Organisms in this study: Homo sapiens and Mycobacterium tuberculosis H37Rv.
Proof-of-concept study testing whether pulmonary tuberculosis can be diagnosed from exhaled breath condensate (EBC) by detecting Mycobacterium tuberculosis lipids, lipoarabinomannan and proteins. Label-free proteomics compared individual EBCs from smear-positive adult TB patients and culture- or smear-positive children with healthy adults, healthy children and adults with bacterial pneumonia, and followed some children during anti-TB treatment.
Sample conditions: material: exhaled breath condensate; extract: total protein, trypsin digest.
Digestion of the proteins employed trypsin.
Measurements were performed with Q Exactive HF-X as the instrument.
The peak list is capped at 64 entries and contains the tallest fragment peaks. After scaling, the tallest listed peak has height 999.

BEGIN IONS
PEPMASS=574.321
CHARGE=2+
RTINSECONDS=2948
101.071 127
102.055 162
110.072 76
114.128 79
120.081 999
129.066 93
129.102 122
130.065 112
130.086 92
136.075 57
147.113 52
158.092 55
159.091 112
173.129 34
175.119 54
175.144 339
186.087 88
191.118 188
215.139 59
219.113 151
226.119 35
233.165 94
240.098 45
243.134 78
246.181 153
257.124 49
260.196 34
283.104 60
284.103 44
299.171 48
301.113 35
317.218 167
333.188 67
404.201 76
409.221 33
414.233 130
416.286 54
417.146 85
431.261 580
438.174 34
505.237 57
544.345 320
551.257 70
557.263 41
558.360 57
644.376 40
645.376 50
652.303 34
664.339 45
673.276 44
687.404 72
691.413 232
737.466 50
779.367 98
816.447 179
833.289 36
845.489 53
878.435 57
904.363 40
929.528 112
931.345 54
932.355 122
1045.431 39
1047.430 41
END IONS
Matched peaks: 120.08 = imm(F) | 191.12 = a2 | 816.45 = y8 | 102.06 = imm(E) | 219.11 = b2 | 129.10 = y1-H2O | 929.53 = y9 | 130.09 = y1-NH3 | 687.40 = y7 | 558.36 = y6 | 416.29 = y4 | 147.11 = y1 | 299.17 = internal AAGV | 260.20 = y2
Sequence: AFIEEAAGVLK (almost certain, 98%)
Calculated mass: 1146.6285 Da
Backbone bonds with an ion: 7 of 10
Protein: Chromosome partition protein Smc (smc, P9WGF3)
Position in protein: 159-169
Organism: Mycobacterium tuberculosis
Order not shown by the fragments: A1-F2, G8-V9